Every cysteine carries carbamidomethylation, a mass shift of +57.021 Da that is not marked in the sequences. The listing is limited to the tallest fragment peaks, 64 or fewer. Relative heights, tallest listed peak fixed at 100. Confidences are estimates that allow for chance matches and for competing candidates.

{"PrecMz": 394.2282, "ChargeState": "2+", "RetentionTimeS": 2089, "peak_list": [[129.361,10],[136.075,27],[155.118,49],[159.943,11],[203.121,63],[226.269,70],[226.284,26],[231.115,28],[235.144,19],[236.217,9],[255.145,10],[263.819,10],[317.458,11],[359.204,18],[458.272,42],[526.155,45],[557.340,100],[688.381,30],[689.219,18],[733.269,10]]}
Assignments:
359.204,y3
458.272,y4
557.340,y5
688.381,y6
231.115,b2
255.145,y2-NH3
203.121,a2
Assignment: VMVVSPR (very strong)
PTMs: none; Theoretical neutral mass: 786.4422 Da; Share of listed intensity explained: 48%; Backbone bonds with an ion: 4 of 6; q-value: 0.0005

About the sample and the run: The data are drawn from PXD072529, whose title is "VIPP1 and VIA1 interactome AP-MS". Species listed for the study: Synechocystis sp. PCC 6803 and Chlamydomonas reinhardtii. Sample details: extract: co-immunoprecipitation eluate, in-gel trypsin digest. The sample was digested using trypsin. The peptide ions were fragmented by HCD.